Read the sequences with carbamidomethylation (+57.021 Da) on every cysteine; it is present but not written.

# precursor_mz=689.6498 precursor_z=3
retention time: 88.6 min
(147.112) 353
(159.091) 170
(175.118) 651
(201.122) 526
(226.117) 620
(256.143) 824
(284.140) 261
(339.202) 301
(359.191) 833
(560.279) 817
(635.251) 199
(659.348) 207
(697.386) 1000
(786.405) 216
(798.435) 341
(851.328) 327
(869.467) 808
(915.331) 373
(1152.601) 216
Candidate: KGSM[Oxidation]TM[Oxidation]SCPWATPQLPDK
Confidence: high, 90%
Intensity explained: 70% | Backbone bonds with an ion: 6 of 17 | Species: Mus musculus | Measured neutral mass: 2065.928 Da | Order taken from the database: K1-C8, P9-W10, P13-L15, P16-D17
Peak labels: 147.11 y1 | 359.19 y3 | 697.39 y6 | 798.44 y7 | 869.47 y8 | 1152.60 y10 | 915.33 b8 | 635.25 b11^2 | 226.12 internal PQ | 256.14 internal PW-CO | 284.14 internal PW | 339.20 internal PQL | 159.09 immonium W

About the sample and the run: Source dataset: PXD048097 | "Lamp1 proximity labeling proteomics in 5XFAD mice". Species sampled: Mus musculus. Proteolysis: trypsin. Which instrument and fragmentation? Q Exactive and HCD.